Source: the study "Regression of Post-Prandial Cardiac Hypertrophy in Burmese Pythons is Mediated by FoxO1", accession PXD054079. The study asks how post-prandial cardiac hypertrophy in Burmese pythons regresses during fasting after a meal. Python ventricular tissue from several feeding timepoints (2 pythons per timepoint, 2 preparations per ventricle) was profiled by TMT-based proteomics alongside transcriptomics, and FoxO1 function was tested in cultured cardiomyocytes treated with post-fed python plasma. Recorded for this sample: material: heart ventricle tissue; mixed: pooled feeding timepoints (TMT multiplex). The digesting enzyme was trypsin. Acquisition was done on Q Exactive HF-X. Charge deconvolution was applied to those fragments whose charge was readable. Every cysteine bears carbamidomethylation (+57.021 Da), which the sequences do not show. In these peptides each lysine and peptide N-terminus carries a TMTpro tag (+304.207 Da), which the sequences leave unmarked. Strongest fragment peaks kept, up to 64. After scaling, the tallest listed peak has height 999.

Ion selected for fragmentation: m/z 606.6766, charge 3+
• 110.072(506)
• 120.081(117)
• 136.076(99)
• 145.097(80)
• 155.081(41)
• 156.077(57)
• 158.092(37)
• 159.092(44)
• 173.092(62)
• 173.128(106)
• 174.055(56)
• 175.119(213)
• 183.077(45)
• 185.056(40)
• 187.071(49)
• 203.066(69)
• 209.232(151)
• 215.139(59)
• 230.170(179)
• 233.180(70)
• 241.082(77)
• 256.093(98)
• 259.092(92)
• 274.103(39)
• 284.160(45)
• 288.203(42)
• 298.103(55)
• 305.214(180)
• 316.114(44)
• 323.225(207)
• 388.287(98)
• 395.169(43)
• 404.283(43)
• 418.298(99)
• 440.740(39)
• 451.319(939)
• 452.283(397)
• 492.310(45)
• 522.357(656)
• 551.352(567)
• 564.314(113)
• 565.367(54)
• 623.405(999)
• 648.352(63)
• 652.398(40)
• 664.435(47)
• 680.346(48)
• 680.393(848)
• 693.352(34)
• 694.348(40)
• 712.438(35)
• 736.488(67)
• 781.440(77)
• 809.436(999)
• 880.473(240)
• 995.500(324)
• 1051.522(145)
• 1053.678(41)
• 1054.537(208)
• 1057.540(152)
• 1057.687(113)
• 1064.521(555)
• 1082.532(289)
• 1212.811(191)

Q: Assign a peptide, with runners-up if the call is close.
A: {"FVEEADSITAK": "almost certain, 99%"}

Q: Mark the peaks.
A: 623.405 is y3 | 809.436 is b4 | 451.319 is y1 | 680.393 is b3 | 522.357 is y2 | 551.352 is b2 | 1064.521 is b7-H2O | 452.283 is b1 | 995.500 is b6 | 1082.532 is b7 | 880.473 is b5 | 1054.537 is a7 | 305.214 is tag ion | 120.081 is imm(F) | 256.093 is int. ADS-H2O | 259.092 is int. EE | 145.097 is int. TA-CO | 241.082 is int. EE-H2O | 781.440 is a4 | 203.066 is int. DS | 736.488 is y4 | 173.092 is int. TA | 215.139 is int. IT | 298.103 is int. EAD-H2O | 187.071 is int. AD | 316.114 is int. EAD | 155.081 is int. TA-H2O | 185.056 is int. DS-H2O | 652.398 is a3 | 274.103 is int. ADS

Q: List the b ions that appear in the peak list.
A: b1, b2, b3, b4, b5, b6 and b7.

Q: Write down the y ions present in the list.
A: y1, y2, y3 and y4.

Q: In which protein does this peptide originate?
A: mRNA cap guanine-N(7) methyltransferase (RNMT, A0A9F5MPS1), residues 12 to 22.

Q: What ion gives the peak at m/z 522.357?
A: m/z 522.357 is identified as y2, representing the last 2 residues (AK), charge 1+.